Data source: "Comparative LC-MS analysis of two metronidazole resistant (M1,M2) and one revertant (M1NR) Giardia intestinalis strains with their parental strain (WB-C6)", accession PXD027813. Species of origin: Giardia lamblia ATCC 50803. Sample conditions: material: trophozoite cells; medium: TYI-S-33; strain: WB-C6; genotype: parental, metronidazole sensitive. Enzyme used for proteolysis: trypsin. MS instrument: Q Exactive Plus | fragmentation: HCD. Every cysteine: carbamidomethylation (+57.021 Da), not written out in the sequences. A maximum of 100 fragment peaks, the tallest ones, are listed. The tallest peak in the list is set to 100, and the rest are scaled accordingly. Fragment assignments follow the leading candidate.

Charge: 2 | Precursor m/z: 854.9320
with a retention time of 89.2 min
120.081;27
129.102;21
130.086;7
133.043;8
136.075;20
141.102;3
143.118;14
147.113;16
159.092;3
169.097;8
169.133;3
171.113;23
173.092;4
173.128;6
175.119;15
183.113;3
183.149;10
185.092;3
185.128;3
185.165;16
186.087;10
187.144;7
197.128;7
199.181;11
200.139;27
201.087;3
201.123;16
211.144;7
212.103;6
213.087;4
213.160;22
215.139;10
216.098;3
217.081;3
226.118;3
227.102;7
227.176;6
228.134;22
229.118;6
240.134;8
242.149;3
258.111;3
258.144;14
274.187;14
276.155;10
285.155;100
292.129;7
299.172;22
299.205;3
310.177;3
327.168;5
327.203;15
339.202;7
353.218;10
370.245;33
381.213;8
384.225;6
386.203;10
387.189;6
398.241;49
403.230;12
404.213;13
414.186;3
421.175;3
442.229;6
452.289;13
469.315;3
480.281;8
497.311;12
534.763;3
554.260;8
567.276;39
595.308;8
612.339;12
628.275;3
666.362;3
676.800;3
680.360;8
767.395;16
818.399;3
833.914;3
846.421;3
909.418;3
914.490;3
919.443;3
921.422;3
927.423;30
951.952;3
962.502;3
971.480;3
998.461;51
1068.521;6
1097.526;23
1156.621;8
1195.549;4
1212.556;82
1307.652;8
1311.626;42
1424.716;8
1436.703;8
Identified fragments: 147.113 (y(1)) | 276.155 (y(2)) | 404.213 (y(3)) | 567.276 (y(4)) | 680.360 (y(5)) | 767.395 (y(6)) | 927.423 (y(7)) | 998.461 (y(8)) | 1097.526 (y(9)) | 1212.556 (y(10)) | 1311.626 (y(11)) | 1424.716 (y(12)) | 171.113 (b(2)) | 285.155 (b(3)) | 398.241 (b(4)) | 497.311 (b(5)) | 612.339 (b(6)) | 129.102 (y(1)-H2O) | 130.086 (y(1)-NH3) | 258.144 (y(2)-H2O) | 386.203 (y(3)-H2O) | 387.189 (y(3)-NH3) | 909.418 (y(7)-H2O) | 381.213 (b(4)-NH3) | 480.281 (b(5)-NH3) | 595.308 (b(6)-NH3) | 143.118 (a(2)) | 370.245 (a(4)) | 469.315 (a(5)) | 846.421 (parent-NH3++) | 173.128 (internal-SI-CO) | 183.113 (internal-SI-H2O) | 185.165 (internal-LV-CO) | 186.087 (internal-AN) | 200.139 (internal-NL-CO) | 201.123 (internal-SI) | 213.160 (internal-LV) | 228.134 (internal-NL) | 258.111 (internal-QE) | 292.129 (internal-YQ) | 299.172 (internal-ANL) | 327.203 (internal-NLV) | 442.229 (internal-NLVD) | 133.043 (imm. C(cam)) | 136.075 (imm. Y)
Shortlist:
1) VANLVDVACSIYQEK (0.99)
Calculated mass: 1707.8502 Da
Precursor mass error: -0.4 ppm
Intensity explained: 73%
Bond coverage: 13 of 14
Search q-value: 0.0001
Order not fixed by the main ion series: V1-A2